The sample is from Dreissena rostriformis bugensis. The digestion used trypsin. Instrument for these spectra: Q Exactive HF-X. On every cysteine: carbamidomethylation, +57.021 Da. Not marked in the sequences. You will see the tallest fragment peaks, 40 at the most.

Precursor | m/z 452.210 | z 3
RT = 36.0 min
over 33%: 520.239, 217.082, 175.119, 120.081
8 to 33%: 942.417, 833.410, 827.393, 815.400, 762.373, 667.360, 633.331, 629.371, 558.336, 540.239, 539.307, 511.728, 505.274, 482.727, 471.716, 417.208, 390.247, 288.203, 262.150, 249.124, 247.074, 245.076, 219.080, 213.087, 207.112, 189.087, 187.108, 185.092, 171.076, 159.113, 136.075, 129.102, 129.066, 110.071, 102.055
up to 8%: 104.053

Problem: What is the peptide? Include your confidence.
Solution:
#1 TDVPDCQNHIR, 0.99

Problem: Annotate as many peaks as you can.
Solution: 175.119 y1, 288.203 y2, 539.307 y4, 667.360 y5, 827.393 y6, 942.417 y7, 471.716 y7++, 520.239 y8++, 217.082 b2, 511.728 y8-NH3++, 189.087 a2, 110.071 Imm-H
Probable co-eluting peptide: FEDMAEQDKSR, charge 3, m/z 452.53; its peaks: 262.150 y2, 390.247 y3, 505.274 y4, 633.331 y5, 762.373 y6, 833.410 y7